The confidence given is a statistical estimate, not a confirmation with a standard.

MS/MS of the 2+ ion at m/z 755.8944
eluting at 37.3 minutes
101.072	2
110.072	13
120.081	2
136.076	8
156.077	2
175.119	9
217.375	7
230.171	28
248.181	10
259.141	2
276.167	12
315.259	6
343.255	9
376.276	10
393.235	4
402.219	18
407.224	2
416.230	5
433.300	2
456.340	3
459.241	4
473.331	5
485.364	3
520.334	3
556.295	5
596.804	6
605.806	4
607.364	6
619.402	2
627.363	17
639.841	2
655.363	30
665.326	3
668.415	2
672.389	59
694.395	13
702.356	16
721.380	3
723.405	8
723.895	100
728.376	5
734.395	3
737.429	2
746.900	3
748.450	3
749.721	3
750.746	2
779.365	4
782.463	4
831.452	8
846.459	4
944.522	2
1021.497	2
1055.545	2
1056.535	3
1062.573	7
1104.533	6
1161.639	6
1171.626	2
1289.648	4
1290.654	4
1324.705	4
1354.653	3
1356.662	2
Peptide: [TMT6plex]-LM[Oxidation]IENPYETR - good, 90%
PTMs: a TMT 6/10/11-plex tag on the N-terminus and oxidation on M2 | Elemental formula: C63[13C]4H108N15[15N]O21S | Share of listed intensity explained: 37% | Bond coverage: 6 of 9 | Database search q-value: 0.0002 | Precursor neutral mass: 1509.774 Da | Order taken from the database: I3-E4, P6-E8
Peak labels:
136.08 → Imm-Y
175.12 → y1
230.17 → intact tag
259.14 → y2-NH3
276.17 → y2
315.26 → a1
343.26 → b1
665.33 → y5
668.42 → b4-CH4SO
723.90 → parent-CH4SO^2
779.37 → y6
782.46 → b5-CH4SO
846.46 → b5
1021.50 → y8
1104.53 → y9-CH4SO
1171.63 → b8-CH4SO
Probably mixed in: [TMT6plex]-IIYEQEGVYIHSSSGK[TMT6plex], charge 3, m/z 756.75; its peaks: y1 376.28, y2 433.30, b2 456.34, y3 520.33, y4 607.36, b3 619.40, y5 694.40, b4 748.45, y6 831.45, b7 1062.57, b8 1161.64, b9 1324.71

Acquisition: Source species: Rattus norvegicus. Experimental condition: material: adenohypophysis; multiplexed conditions: negative control and GnRH (gonadorelin) treated. Proteins were digested with trypsin. The instrument in this experiment was Q Exactive HF; ions were fragmented by HCD.